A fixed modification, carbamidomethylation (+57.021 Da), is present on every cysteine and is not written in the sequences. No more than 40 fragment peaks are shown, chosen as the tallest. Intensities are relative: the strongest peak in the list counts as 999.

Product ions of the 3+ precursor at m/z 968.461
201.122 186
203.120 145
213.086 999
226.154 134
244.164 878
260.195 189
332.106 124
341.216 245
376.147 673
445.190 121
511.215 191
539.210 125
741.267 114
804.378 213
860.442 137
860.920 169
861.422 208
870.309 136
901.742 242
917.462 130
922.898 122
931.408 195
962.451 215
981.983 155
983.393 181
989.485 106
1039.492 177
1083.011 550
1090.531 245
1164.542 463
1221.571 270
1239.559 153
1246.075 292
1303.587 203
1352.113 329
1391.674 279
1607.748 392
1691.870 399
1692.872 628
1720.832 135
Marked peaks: 201.122 = b2, 213.086 = int. PD, 260.195 = y2, 332.106 = int. SDE, 376.147 = int. PDY, 445.190 = int. SDEL, 539.210 = int. PDYY, 741.267 = int. PDYYSD, 804.378 = y14++, 860.442 = y7, 860.920 = y15++, 861.422 = y15++ isotope, 901.742 = y23+++, 917.462 = y16++, 962.451 = precursor-H2O+++, 981.983 = y17++, 989.485 = y8, 1039.492 = y18++, 1083.011 = y19++, 1090.531 = y9, 1164.542 = y20++, 1221.571 = y10, 1246.075 = y21++, 1303.587 = y22++, 1352.113 = y23++, 1391.674 = y12, 1607.748 = y14, 1720.832 = y15
Proposed peptide: SIPDYYSDELISEGLMTEAERDEIK (fairly confident)
Formula: C125H195N29O48S; Explained intensity: 69%; Backbone bonds with an ion: 16 of 24; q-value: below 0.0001; From protein: 2-oxoadipate dehydrogenase complex component E1 (DHTKD1, A0A671UZF0); Residues: 462-486; Species: Sparus aurata; Observed mass: 2902.361 Da

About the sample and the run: Sample: Sparus aurata. Recorded for this sample: material: skin mucus; treatment: hypoxia. Proteins were digested with trypsin. Source instrument: Q Exactive.